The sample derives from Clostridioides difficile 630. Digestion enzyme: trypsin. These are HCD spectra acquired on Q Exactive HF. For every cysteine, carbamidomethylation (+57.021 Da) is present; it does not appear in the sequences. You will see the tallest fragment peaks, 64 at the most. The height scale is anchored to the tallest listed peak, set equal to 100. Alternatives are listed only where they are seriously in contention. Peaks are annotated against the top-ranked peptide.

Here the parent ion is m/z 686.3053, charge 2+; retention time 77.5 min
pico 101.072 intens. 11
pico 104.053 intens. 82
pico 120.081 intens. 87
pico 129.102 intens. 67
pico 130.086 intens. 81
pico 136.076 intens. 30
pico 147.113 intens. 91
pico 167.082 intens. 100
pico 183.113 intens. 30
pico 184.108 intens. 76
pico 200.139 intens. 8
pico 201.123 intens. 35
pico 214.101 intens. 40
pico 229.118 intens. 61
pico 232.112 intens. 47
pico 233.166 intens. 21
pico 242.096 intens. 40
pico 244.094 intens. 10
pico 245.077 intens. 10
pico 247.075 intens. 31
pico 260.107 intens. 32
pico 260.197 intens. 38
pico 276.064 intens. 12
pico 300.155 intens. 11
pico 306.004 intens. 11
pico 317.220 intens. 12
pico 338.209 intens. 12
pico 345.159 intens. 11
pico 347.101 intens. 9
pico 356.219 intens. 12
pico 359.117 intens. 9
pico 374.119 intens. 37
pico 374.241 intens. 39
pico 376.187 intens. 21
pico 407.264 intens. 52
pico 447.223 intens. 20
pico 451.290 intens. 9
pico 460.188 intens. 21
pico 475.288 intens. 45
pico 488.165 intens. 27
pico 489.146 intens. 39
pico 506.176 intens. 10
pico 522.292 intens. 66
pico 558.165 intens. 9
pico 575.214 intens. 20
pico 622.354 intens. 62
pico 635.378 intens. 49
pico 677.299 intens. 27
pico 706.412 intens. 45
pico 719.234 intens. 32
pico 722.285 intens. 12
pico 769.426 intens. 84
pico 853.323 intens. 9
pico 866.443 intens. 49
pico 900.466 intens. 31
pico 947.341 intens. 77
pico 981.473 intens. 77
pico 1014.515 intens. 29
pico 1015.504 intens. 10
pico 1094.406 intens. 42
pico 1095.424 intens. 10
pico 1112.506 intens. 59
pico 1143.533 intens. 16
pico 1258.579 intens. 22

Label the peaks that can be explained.
147.113 -> y1, 260.197 -> y2, 407.264 -> y3, 522.292 -> y4, 635.378 -> y5, 706.412 -> y6, 866.443 -> y7, 981.473 -> y8, 1112.506 -> y9, 260.107 -> b2, 506.176 -> b4, 129.102 -> y1-H2O, 130.086 -> y1-NH3, 242.096 -> b2-H2O, 374.119 -> b3-NH3, 488.165 -> b4-H2O, 489.146 -> b4-NH3, 719.234 -> b6-H2O, 947.341 -> b8-H2O, 1094.406 -> b9-H2O, 101.072 -> a1, 232.112 -> a2, 677.299 -> parent-H2O²⁺, 247.075 -> internal MD, 276.064 -> internal DC, 300.155 -> internal AID, 345.159 -> internal CAI, 347.101 -> internal DCA, 376.187 -> internal IDF, 447.223 -> internal AIDF, 460.188 -> internal DCAI, 104.053 -> immonium M, 120.081 -> immonium F

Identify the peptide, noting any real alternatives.
  QMMDCAIDFIK, 90%
Probable co-eluting peptide: LDENMFFTGGIK [z=2] - 229.118 -> b2, 317.220 -> y3, 374.241 -> y4, 475.288 -> y5, 622.354 -> y6, 769.426 -> y7, 900.466 -> y8, 1014.515 -> y9, 1258.579 -> y11